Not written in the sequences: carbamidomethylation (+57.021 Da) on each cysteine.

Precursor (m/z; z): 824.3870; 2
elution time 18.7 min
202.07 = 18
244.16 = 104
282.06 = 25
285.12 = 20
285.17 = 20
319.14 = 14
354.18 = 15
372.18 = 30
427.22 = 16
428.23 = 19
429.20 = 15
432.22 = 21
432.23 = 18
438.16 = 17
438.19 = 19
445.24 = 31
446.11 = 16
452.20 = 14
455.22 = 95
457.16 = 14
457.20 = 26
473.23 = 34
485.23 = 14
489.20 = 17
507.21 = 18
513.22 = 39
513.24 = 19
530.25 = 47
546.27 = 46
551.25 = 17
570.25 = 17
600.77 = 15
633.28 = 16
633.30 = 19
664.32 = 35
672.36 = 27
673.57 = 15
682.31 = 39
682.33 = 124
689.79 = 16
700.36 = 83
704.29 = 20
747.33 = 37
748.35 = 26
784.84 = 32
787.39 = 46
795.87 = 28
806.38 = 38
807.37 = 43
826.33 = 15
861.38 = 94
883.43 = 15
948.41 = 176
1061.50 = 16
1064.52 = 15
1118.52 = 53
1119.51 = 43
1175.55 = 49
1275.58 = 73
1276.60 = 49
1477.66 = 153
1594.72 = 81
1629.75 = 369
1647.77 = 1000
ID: GLNSTGGLSNNSNGMPK
Match confidence: 0.99
Modified residues: none
Monoisotopic mass: 1646.7682 Da
Intensity explained: 62%
Cleavages seen: 13 of 16
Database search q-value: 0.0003
Precursor neutral mass: 1646.759 Da
Specificity: one end was not made by the enzyme
Order not fixed by the main ion series: G14-K17
Identified fragments:
mz,ion
1647.77,prec
948.41,y9
1477.66,y15
455.22,b5-H2O
861.38,y8
700.36,b8
1118.52,y11
1175.55,y12
1276.60,y13
530.25,b6
546.27,y5
787.39,b9
513.22,b6-NH3
682.31,y14²⁺
747.33,y7
473.23,b5
445.24,a5
372.18,b4
795.87,y16²⁺
672.36,a8
633.30,y6
432.23,y4
551.25,y11-NH3²⁺
570.25,b7-NH3
1061.50,y10
354.18,b4-H2O
883.43,b10-H2O

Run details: Enzyme: trypsin.